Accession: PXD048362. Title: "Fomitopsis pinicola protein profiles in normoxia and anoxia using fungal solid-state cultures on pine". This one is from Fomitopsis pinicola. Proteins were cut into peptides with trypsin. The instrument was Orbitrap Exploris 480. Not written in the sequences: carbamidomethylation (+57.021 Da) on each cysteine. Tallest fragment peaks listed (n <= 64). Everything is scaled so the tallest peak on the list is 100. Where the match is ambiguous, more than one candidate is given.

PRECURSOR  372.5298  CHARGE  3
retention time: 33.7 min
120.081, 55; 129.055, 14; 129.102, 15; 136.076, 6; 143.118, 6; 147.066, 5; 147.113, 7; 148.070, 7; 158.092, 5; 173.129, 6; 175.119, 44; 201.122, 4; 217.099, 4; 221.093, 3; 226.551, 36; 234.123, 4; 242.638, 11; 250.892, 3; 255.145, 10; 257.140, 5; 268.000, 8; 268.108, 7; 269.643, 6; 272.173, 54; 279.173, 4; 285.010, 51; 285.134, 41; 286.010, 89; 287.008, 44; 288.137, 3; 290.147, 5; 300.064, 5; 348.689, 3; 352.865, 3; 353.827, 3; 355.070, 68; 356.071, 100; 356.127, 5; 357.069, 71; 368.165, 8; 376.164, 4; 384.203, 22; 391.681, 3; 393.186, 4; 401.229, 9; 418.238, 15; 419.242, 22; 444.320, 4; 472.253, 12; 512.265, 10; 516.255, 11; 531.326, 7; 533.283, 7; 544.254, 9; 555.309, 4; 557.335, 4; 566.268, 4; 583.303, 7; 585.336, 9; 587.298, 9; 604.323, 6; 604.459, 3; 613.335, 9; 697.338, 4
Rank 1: FHVQANFPR
Probability correct: 99%
Molecular formula: C52H74N16O12
Calculated mass: 1114.5672 Da
Precursor error: +0.3 ppm
Matched intensity: 32%
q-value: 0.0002
Protein: Uncharacterized protein (FOMPIDRAFT_90068, S8FHI6)
What each peak is:
175.119  y(1)
272.173  y(2)
419.242  y(3)
533.283  y(4)
604.323  y(5)
285.134  b(2)
384.203  b(3)
512.265  b(4)
583.303  b(5)
697.338  b(6)
158.092  y(1)-NH3
255.145  y(2)-NH3
401.229  y(3)-H2O
516.255  y(4)-NH3
587.298  y(5)-NH3
566.268  b(5)-NH3
257.140  a(2)
555.309  a(5)
120.081  immonium F